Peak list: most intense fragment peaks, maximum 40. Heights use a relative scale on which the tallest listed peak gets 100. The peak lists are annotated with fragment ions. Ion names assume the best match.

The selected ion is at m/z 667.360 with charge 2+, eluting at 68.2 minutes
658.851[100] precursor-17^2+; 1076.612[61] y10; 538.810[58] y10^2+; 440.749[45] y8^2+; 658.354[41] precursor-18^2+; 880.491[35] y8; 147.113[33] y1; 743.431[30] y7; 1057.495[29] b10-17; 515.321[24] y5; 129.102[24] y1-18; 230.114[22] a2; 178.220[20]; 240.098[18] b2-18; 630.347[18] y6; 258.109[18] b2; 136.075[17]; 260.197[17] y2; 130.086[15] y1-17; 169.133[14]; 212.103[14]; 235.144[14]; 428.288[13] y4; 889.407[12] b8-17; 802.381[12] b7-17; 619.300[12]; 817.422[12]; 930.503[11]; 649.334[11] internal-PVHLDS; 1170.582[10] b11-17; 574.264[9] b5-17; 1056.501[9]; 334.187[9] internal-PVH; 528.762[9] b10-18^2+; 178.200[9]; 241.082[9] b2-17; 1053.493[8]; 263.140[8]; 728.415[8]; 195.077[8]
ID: QEPVHLDSPAIK - 99%
Modifications: none
Elemental formula: C59H96N16O19
Intensity explained: 81%
Bonds covered: 8 of 11
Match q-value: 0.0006
Neutral mass: 1332.705 Da
Termini: one end was not made by the enzyme

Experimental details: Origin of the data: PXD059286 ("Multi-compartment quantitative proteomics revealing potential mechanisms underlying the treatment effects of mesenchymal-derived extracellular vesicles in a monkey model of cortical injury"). Source organism: Macaca mulatta. Experimental condition: material: depleted plasma; health: cortical injury of primary motor cortex; time: 14 days after injury (before second infusion). The digest was prepared with trypsin. Data were collected with HCD fragmentation on Orbitrap Fusion Lumos.